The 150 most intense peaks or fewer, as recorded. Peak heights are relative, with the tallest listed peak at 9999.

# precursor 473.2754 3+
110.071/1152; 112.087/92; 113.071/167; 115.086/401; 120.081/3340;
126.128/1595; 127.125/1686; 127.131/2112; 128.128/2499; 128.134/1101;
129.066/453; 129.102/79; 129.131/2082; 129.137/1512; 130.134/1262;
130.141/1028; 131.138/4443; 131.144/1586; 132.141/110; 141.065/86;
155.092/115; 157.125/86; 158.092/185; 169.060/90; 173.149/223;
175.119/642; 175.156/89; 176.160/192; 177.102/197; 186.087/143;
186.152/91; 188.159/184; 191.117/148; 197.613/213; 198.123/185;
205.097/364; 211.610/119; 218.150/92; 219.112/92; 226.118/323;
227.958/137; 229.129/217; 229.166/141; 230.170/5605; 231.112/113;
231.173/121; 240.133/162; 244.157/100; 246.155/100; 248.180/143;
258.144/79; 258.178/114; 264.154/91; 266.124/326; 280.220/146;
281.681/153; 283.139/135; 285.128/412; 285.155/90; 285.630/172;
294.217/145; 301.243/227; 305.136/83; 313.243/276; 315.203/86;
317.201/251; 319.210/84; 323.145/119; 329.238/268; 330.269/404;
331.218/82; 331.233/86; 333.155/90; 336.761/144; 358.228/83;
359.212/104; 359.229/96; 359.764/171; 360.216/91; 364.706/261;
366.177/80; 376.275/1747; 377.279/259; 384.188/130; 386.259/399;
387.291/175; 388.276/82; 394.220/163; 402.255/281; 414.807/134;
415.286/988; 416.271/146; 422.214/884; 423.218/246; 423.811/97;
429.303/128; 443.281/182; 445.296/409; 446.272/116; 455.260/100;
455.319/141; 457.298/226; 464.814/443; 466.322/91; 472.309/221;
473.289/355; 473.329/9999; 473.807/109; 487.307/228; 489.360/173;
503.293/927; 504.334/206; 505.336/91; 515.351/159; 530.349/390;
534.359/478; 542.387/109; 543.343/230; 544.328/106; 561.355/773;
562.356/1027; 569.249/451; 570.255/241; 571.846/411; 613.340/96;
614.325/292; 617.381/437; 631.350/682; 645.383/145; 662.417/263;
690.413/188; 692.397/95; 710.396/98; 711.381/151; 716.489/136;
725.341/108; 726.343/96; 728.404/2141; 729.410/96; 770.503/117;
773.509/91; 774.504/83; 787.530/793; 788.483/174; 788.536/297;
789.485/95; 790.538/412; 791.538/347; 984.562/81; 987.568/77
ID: GAFGK[TMT6plex]PQGTVAR
Certainty: near certain, 99%
Monoisotopic mass: 1416.8040 Da | Precursor mass error: +0.2 ppm | Protein: Large ribosomal subunit protein uL16 (RpL10, O61231) | Position in protein: 117-128 | Taxon: Drosophila melanogaster | Order not fixed by the main ion series: G1-A2, T9-V10
Fragment assignments:
* 112.087 = immonium R-NH3
* 120.081 = immonium F
* 126.128 = reporter ion
* 127.125 = reporter ion
* 127.131 = reporter ion
* 128.128 = reporter ion
* 128.134 = reporter ion
* 129.131 = reporter ion
* 129.137 = reporter ion
* 130.134 = reporter ion
* 130.141 = reporter ion
* 131.138 = reporter ion
* 131.144 = reporter ion
* 132.141 = reporter ion iso1
* 158.092 = y1-NH3
* 175.119 = y1
* 229.129 = y2-NH3
* 230.170 = whole tag
* 231.173 = whole tag iso1
* 240.133 = int GTV-H2O
* 246.155 = y2
* 258.144 = int GTV
* 283.139 = int PQG
* 333.155 = b4
* 364.706 = y7++
* 384.188 = int PQGT
* 446.272 = y4
* 503.293 = y5
* 562.356 = int FGK[TMT6plex]
* 571.846 = y9++
* 613.340 = y6-H2O
* 614.325 = y6-NH3
* 631.350 = y6
* 645.383 = y10++
* 662.417 = a5
* 690.413 = b5
* 710.396 = y7-H2O
* 711.381 = y7-NH3
* 728.404 = y7
* 729.410 = y7 iso1

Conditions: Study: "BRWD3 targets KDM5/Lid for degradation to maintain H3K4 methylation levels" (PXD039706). Taxonomy: Drosophila melanogaster. Sample conditions: material: embryos; time: 18-24 h after egg laying; extract: anti-HA immunoprecipitation; mixed conditions: BRWD3-HA IP and Oregon-R control IP, 3 replicates each. The proteins were cleaved with trypsin. Instrument = Orbitrap Fusion; fragmentation = HCD.